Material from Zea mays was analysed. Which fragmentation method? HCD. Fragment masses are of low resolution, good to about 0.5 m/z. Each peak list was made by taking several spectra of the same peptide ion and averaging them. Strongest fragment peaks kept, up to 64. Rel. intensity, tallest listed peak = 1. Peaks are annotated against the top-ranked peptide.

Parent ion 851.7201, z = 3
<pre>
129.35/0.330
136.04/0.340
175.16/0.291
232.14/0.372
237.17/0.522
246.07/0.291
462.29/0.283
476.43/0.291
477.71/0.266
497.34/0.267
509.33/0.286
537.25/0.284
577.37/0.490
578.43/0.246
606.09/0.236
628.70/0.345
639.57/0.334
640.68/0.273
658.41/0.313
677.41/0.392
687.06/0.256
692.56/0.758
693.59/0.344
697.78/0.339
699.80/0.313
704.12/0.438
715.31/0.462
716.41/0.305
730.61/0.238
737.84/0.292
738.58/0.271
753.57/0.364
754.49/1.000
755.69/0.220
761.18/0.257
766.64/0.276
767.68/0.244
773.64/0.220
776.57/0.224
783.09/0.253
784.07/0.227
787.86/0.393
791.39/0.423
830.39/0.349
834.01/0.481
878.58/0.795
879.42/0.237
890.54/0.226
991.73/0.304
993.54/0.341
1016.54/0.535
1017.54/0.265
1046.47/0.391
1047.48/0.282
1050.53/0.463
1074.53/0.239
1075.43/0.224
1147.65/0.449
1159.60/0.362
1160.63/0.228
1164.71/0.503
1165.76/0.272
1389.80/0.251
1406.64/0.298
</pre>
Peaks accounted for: 175.16 = y1 | 232.14 = y2 | 476.43 = y4 | 577.37 = y5 | 692.56 = y6 | 791.39 = y7 | 878.58 = y8 | 993.54 = y9 | 497.34 = y9++ | 1050.53 = y10 | 1164.71 = y11 | 1406.64 = y13 | 704.12 = y13++ | 1046.47 = y19++ | 237.17 = b2 | 462.29 = b4 | 658.41 = b6 | 1016.54 = b9 | 1147.65 = b10 | 1389.80 = b12 | 773.64 = b7 or y7-H2O | 578.43 = y5 isotope | 693.59 = y6 isotope | 879.42 = y8 isotope | 1017.54 = b9 isotope | 1165.76 = y11 isotope
Sequence: VHPQPVDENMNQNGDSVDTMIGR - almost certain
Modified residues: none | Formula: C103H165N33O39S2 | Explained intensity: 46% | Residues whose order the peaks leave open: V1-H2, P3-Q4, P5-V6, D7-N9, N11-Q12, M20-I21